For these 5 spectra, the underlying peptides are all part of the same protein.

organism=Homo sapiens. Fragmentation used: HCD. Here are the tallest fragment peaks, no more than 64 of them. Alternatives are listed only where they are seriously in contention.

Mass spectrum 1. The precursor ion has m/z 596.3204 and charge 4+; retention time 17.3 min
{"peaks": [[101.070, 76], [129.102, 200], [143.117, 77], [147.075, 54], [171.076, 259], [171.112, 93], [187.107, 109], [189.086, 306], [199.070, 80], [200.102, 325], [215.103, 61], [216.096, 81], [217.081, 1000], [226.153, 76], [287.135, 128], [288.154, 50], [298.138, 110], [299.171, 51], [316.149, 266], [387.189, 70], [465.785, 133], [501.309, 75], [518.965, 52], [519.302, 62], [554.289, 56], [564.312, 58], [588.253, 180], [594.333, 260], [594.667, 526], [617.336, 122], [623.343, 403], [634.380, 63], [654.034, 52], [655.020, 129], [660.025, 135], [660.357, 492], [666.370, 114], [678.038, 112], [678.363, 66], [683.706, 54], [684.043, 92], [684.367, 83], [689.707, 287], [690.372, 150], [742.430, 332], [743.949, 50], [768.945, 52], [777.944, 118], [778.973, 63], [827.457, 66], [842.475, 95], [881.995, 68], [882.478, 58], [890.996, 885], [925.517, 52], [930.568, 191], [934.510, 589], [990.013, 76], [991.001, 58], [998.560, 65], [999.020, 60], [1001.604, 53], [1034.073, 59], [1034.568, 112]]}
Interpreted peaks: {"Imm-Q": 101.07, "y1-H2O": 129.10, "int(VA-CO)": 143.12, "int(VA)": 171.11, "int(DV-CO)": 187.11, "a2": 189.09, "b2-H2O": 199.07, "int(AQ)": 200.10, "int(DV)": 215.10, "int(QS)": 216.10, "b2": 217.08, "int(PK)": 226.15, "int(AQS)": 287.14, "a3": 288.15, "b3-H2O": 298.14, "int(VAQ)": 299.17, "b3": 316.15, "b4": 387.19, "y9(2+)": 465.79, "y10(2+)": 501.31, "y15(3+)": 518.97, "y15(3+)+i": 519.30, "int(PKQEA)": 554.29, "y17(3+)": 594.33, "y17(3+)+i": 594.67, "y18(3+)": 623.34, "y6": 634.38, "y20(3+)": 689.71, "y14(2+)": 742.43, "y15-H2O(2+)": 768.95, "y15(2+)": 777.94, "y16(2+)": 842.48, "y17-H2O(2+)": 882.00, "y17-NH3(2+)": 882.48, "y17(2+)": 891.00, "y18-H2O(2+)": 925.52, "y9": 930.57, "y18(2+)": 934.51, "y10": 1001.60}
Rank 1: TDVAQSPEAPKQEAPAKKKSGSK
ID confidence: 99%

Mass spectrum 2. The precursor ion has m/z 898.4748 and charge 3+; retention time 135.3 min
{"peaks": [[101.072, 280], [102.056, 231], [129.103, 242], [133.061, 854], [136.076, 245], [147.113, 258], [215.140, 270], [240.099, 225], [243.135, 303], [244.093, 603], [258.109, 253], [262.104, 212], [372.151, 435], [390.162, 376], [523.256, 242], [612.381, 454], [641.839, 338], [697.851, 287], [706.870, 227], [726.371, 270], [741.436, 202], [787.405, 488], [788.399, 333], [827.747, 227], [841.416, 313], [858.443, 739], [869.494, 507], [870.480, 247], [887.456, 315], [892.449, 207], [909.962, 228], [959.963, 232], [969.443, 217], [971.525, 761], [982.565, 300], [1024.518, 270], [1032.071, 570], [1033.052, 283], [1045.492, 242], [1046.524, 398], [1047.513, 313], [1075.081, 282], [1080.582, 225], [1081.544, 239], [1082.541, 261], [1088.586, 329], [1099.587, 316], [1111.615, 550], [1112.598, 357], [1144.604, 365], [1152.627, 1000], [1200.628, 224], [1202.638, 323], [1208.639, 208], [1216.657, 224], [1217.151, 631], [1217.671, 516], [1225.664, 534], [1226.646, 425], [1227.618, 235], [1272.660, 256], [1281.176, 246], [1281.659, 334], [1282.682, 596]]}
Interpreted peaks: {"Imm-Q": 101.07, "Imm-E": 102.06, "y1": 133.06, "int(TL)": 215.14, "int(QE-H2O)": 240.10, "int(LE)": 243.14, "y2-H2O": 244.09, "int(QE)": 258.11, "y2": 262.10, "y3-H2O": 372.15, "y3": 390.16, "b5": 612.38, "b11(2+)": 641.84, "y12-NH3(2+)": 697.85, "y13-NH3(2+)": 726.37, "b6": 741.44, "y6": 787.41, "y7-NH3": 841.42, "y7": 858.44, "b7": 869.49, "p-H2O(3+)": 892.45, "b16-NH3(2+)": 909.96, "y8": 971.53, "b8": 982.57, "b18(2+)": 1032.07, "y9-NH3": 1082.54, "b19(2+)": 1088.59, "y9": 1099.59, "b9": 1111.62, "b20(2+)": 1152.63, "y10": 1200.63, "b10-NH3": 1208.64, "b21(2+)": 1216.66, "b21(2+)+i": 1217.15, "b10": 1225.66, "b22-NH3(2+)": 1272.66, "b22(2+)": 1281.18, "y22-H2O(2+)": 1281.66, "b11": 1282.68}
Rank 1: IRTLQEQLENGPNTQLARLQQEN
ID confidence: 99%

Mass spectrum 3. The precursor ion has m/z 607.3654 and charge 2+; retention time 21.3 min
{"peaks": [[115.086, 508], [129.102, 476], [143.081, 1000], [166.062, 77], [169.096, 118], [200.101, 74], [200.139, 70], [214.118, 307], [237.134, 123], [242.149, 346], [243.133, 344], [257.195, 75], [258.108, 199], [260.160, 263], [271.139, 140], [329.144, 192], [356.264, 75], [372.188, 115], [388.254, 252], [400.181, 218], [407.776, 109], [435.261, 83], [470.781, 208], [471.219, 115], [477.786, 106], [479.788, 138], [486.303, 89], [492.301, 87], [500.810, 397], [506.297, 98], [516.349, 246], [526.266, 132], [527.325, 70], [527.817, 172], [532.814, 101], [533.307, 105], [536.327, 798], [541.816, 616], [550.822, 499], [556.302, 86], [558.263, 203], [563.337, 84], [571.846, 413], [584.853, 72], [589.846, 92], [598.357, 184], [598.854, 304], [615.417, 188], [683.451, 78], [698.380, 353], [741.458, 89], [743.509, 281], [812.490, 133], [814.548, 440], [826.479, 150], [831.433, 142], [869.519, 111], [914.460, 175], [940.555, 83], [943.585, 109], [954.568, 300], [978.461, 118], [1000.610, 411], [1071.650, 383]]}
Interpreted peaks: {"a2": 115.09, "b2": 143.08, "int(AAG)": 200.10, "int(AK)": 200.14, "b3": 214.12, "y2-H2O": 242.15, "y2-NH3": 243.13, "int(KK)": 257.20, "int(AGE)": 258.11, "y2": 260.16, "b4": 271.14, "int(AAGE)": 329.14, "int(KVK)": 356.26, "a5": 372.19, "y3": 388.25, "b5": 400.18, "y7(2+)": 407.78, "b6": 471.22, "b10(2+)": 477.79, "y9-NH3(2+)": 492.30, "y9(2+)": 500.81, "y4": 516.35, "y10-H2O(2+)": 527.33, "y10-NH3(2+)": 527.82, "b11-H2O(2+)": 532.81, "b11-NH3(2+)": 533.31, "y10(2+)": 536.33, "b11(2+)": 541.82, "y11-NH3(2+)": 563.34, "y11(2+)": 571.85, "p-H2O(2+)": 598.36, "p-NH3(2+)": 598.85, "y5": 615.42, "b8": 698.38, "y6": 743.51, "y7": 814.55, "b9": 826.48, "y8": 943.59, "b10": 954.57, "y9": 1000.61, "y10": 1071.65}
Rank 1: AAAGEAKVKKQL
ID confidence: 99%

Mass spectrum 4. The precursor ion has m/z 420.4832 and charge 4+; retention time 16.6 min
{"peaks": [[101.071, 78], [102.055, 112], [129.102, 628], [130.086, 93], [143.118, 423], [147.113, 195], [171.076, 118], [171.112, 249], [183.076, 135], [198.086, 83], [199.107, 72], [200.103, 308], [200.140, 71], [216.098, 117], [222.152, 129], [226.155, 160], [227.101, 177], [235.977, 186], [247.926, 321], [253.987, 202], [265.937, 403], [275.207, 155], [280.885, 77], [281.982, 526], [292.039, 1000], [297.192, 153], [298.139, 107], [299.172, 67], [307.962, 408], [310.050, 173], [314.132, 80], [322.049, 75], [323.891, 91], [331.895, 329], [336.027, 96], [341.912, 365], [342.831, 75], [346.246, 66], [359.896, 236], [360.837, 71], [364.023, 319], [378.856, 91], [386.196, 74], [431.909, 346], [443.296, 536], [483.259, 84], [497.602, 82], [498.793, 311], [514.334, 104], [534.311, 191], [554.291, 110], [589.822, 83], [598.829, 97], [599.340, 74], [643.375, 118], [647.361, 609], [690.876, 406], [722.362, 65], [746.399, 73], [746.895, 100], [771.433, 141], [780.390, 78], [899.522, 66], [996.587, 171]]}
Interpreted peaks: {"Imm-Q": 101.07, "Imm-E": 102.06, "y1-H2O": 129.10, "y1-NH3": 130.09, "a2": 143.12, "y1": 147.11, "b2": 171.11, "y4(2+)": 222.15, "y2": 275.21, "int(APK)": 297.19, "int(PEA)": 298.14, "b3": 299.17, "int(SPE)": 314.13, "y3": 346.25, "y12(3+)": 431.91, "y4": 443.30, "b5": 483.26, "y9(2+)": 498.79, "y5": 514.33, "y10(2+)": 534.31, "int(PKQEA)": 554.29, "y11-H2O(2+)": 589.82, "y11(2+)": 598.83, "y6": 643.38, "y12(2+)": 647.36, "y13(2+)": 690.88, "y14-NH3(2+)": 746.40, "y14-NH3(2+)+i": 746.90, "y7": 771.43, "b8": 780.39, "y8": 899.52, "y9": 996.59}
Rank 1: VAQSPEAPKQEAPAKK
ID confidence: 99%

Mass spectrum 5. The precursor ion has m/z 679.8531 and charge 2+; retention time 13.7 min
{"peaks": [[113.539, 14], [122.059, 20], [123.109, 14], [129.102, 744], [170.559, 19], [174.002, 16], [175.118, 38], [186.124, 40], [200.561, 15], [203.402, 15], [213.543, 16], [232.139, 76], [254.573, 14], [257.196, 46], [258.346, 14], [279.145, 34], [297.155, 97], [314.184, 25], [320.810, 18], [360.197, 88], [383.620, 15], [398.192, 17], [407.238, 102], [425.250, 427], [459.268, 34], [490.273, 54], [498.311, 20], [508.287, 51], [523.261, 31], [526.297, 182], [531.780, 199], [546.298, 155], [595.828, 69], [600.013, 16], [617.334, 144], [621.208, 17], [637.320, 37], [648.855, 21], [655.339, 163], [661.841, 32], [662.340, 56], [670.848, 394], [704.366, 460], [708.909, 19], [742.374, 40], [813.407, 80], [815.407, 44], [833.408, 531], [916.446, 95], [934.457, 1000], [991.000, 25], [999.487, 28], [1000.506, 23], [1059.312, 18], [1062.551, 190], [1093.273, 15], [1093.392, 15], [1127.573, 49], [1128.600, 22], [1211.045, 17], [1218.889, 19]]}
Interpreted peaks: {"y1": 175.12, "int(GK)": 186.12, "y2": 232.14, "int(KK)": 257.20, "b3-H2O": 279.15, "b3": 297.16, "y3": 360.20, "b4-H2O": 407.24, "b4": 425.25, "y4": 459.27, "b5-H2O": 508.29, "y10-NH3(2+)": 523.26, "b5": 526.30, "y10(2+)": 531.78, "y5": 546.30, "y11(2+)": 595.83, "y6": 617.33, "b6": 655.34, "p-H2O(2+)": 670.85, "y7": 704.37, "b7": 742.37, "b8": 813.41, "y8": 833.41, "y9-H2O": 916.45, "y9": 934.46, "y10": 1062.55, "b11": 1127.57}
Rank 1: [-17.0265]-QGKKTESASVQGR
ID confidence: 99%

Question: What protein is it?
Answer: Ribosome-binding protein 1 (RRBP1, Q9P2E9).

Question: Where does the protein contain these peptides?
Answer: QGKKTESASVQGR (596-608), TDVAQSPEAPKQEAPAKKKSGSK (610-632), VAQSPEAPKQEAPAKK (612-627), AAAGEAKVKKQL (737-748), IRTLQEQLENGPNTQLARLQQEN (780-802).

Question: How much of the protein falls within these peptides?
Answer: The peptides include 71 of the 1410 residues of the protein (5%).